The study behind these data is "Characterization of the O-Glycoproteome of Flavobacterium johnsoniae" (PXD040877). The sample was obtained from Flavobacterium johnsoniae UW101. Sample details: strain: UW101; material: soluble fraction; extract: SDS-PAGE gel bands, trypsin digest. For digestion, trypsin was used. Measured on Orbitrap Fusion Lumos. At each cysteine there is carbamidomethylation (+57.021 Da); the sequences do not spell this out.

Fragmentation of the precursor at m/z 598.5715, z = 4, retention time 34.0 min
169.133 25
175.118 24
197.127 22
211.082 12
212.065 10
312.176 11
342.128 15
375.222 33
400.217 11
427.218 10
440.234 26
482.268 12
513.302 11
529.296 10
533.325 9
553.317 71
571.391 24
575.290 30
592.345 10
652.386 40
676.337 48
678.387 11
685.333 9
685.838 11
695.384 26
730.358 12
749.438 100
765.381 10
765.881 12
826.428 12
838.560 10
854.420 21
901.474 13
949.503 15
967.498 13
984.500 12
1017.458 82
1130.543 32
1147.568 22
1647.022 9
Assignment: GRDFVTPEDIKEAAIPVLQHR, probability 99%
Precursor error: -5.7 ppm | Explained intensity: 69% | Cleavages seen: 11 of 20 | From protein: ATPase associated with various cellular activities, AAA_3 (Fjoh_2229, A5FHS1) | Position in protein: 288-308 | Protein's organism: Flavobacterium johnsoniae | Precursor neutral mass: 2390.257 Da | Stretches of unproven order: G1-V5, P7-D9, K11-A14
Matched peaks: int PV-CO = 169.13, y(1) = 175.12, int PV = 197.13, y(2) = 312.18, int PED = 342.13, y(6)^2+ = 375.22, int KEAA = 400.22, int VTPE = 427.22, y(3) = 440.23, y(4) = 553.32, b(5) = 575.29, y(5) = 652.39, b(6) = 676.34, b(12)-H2O^2+ = 685.33, b(12)-H2O^2+ iso1 = 685.84, y(6) = 749.44, b(14)^2+ = 765.38, b(14)^2+ iso1 = 765.88, b(9) = 1017.46, b(10) = 1130.54